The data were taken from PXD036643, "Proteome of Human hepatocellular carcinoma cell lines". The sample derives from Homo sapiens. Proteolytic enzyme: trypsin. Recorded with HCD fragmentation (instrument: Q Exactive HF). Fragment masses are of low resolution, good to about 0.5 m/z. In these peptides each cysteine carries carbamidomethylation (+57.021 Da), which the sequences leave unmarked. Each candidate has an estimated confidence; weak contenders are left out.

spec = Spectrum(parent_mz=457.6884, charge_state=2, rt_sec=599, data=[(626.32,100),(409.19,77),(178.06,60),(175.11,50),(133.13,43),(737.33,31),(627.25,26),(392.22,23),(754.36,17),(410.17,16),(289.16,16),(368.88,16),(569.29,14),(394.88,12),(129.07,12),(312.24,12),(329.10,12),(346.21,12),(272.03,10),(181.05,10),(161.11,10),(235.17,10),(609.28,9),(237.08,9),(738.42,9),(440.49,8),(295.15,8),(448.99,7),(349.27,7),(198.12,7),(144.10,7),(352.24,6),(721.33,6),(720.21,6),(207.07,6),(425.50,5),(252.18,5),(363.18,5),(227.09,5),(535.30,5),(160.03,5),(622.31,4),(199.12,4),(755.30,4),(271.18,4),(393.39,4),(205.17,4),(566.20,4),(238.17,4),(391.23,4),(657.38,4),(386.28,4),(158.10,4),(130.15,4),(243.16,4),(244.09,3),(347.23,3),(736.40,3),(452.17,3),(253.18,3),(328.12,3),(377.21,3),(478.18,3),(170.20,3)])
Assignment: CQGCPHR 99%
Monoisotopic mass: 913.3647 Da; Error: -2.7 ppm; Matched intensity: 64%; Bonds covered: 6 of 6; Neutral mass: 913.362 Da; Order not fixed by the main ion series: none
Peak labels:
y_5 626.32
y_3 409.19
y_1 175.11
a_1 133.13
y_6-NH3 737.33
y_5 isotope 627.25
y_3-NH3 392.22
y_6 754.36
y_3 isotope 410.17
b_2 289.16
y_4 569.29
y_2 312.24
b_3-NH3 329.10
b_3 346.21
b_2-NH3 272.03
y_5-NH3 609.28
y_6-NH3 isotope 738.42
y_2-NH3 295.15
y_6 isotope 755.30
b_2-H2O 271.18
y_3-NH3 isotope 393.39
y_3-H2O 391.23
y_1-NH3 158.10
y_6-H2O 736.40
b_3-H2O 328.12
a_4 478.18